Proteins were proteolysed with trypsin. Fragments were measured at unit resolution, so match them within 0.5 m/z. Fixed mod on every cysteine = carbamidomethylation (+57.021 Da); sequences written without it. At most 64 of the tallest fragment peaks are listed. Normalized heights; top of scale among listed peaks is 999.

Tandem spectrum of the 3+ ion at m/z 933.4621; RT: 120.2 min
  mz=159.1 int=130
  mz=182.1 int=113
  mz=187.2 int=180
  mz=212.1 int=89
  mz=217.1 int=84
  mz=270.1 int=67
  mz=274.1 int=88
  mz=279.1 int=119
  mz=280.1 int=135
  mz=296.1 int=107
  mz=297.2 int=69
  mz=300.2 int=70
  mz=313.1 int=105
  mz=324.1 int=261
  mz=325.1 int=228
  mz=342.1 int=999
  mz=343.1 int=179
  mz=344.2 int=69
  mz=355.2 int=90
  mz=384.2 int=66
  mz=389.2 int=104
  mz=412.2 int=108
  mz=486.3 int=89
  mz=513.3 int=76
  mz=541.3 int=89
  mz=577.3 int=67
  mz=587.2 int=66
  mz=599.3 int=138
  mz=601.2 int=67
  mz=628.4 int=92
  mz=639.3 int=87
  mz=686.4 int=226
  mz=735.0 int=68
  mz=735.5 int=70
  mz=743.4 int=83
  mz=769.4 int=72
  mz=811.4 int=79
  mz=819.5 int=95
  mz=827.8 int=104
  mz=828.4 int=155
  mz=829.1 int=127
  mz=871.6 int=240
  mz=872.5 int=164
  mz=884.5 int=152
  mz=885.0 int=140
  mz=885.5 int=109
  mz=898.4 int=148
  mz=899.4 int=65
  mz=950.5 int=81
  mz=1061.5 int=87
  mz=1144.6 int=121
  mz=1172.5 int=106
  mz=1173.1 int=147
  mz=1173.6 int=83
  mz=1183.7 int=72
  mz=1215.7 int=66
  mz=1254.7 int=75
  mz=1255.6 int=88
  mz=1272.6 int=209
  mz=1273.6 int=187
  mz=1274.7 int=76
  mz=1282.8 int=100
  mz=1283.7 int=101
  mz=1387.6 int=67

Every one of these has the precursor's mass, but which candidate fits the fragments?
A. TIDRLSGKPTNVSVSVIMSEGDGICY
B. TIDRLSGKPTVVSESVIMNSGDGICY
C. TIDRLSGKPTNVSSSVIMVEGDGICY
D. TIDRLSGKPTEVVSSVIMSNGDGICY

The peptide is TIDRLSGKPTNVSVSVIMSEGDGICY (A). The counts of b and y ions that match are 16 for A, 12 for B, 14 for C and 12 for D.

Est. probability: 99%
Interpreted peaks: y1 at 182.1, y2 at 342.1, b4 at 486.3, b5 at 599.3, b5^2 at 300.2, b6 at 686.4, b7 at 743.4, b8 at 871.6, b11 at 1183.7, b12 at 1282.8, b14^2 at 735.0, b16^2 at 828.4, b17^2 at 884.5, b23^2 at 1172.5, y2-H2O at 324.1, y24-H2O^2 at 1283.7, b15-H2O^2 at 769.4, a2 at 187.2, a12 at 1254.7, y10 or b22^2 at 1144.6, b8 M+1 at 872.5